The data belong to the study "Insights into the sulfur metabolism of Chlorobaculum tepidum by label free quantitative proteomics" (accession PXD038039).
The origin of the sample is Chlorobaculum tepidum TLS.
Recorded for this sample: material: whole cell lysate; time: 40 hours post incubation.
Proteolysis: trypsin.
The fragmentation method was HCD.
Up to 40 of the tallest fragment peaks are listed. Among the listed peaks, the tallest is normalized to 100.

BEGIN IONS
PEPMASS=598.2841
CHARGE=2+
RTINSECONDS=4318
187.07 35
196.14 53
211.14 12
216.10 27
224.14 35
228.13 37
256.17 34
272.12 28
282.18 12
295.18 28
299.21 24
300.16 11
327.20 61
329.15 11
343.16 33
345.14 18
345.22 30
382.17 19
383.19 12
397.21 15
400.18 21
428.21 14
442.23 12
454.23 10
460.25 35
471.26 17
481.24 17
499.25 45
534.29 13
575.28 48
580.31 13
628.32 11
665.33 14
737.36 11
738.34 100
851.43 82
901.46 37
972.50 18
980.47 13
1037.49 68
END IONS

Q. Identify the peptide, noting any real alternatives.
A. SAGELYN[+0.9840]DAVR, secure

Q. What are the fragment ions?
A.
738.34  y6
851.43  y7
1037.49  y9
575.28  y5
460.25  y4
345.22  y3
216.10  b3
345.14  b4
980.47  y8
300.16  int. GEL

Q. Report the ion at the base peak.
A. Assignment for m/z 738.34: y6, i.e. the last 6 residues (YNDAVR), charge 1+.

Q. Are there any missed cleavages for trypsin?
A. No site was missed.

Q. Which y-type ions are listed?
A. y3, y4, y5, y6, y7, y8 and y9.

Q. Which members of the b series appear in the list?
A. b3 and b4.